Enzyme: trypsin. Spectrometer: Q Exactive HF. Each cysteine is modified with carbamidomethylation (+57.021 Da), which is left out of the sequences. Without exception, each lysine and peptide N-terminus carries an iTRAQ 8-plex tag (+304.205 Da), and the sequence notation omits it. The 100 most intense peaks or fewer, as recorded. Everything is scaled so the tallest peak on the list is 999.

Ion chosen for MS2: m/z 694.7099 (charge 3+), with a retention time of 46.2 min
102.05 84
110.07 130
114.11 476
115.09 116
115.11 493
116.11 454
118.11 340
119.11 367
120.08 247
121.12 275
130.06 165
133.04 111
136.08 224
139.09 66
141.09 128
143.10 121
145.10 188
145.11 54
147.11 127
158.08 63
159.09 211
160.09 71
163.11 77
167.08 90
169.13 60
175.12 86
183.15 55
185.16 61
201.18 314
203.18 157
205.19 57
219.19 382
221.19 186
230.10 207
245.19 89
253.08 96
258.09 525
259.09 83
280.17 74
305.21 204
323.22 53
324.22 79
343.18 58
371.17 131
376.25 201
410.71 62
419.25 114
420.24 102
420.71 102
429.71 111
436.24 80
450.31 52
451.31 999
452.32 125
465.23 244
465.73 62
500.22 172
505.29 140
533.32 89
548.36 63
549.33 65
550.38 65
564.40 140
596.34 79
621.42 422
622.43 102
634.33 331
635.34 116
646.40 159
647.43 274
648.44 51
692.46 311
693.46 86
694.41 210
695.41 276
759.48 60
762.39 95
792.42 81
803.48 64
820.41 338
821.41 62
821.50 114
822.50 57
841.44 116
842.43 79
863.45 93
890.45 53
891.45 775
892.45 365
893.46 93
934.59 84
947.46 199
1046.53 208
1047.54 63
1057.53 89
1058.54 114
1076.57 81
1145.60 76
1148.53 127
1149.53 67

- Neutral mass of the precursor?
  That works out to 2081.108 Da: (m/z − 1.00728) × 3.

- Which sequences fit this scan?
  AEEWAPCIEAGIK
Confidence in the match: 0.99

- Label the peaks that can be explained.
  y1 (451.31), b5 (891.45), reporter (115.11), reporter (114.11), reporter (116.11), y3 (621.42), reporter (119.11), b5 iso1 (892.45), reporter (118.11), b4 (820.41), b3 (634.33), y4 (692.46), reporter (121.12), Imm-W (159.09), b1 (376.25), internal-PCIE (500.22), y2 (564.40), b2 (505.29), internal-PCI (371.17), b7 (1148.53), y1 iso1 (452.32), b3 iso1 (635.34), y5 (821.50), Imm-C(cam) (133.04), y3 iso1 (622.43), a5 (863.45), b5 iso2 (893.46), y4 iso1 (693.46), y6 (934.59), Imm-E (102.05), a4 (792.42), y8++ (596.34), b7 iso1 (1149.53), y5-H2O (803.48), b4 iso1 (821.41), y5 iso1 (822.50)

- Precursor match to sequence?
  Calculated m/z 694.7098 implies an error of +0.1 ppm.

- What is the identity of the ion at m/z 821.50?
  m/z 821.50 corresponds to y5, i.e. the last 5 residues (EAGIK), charge 1+.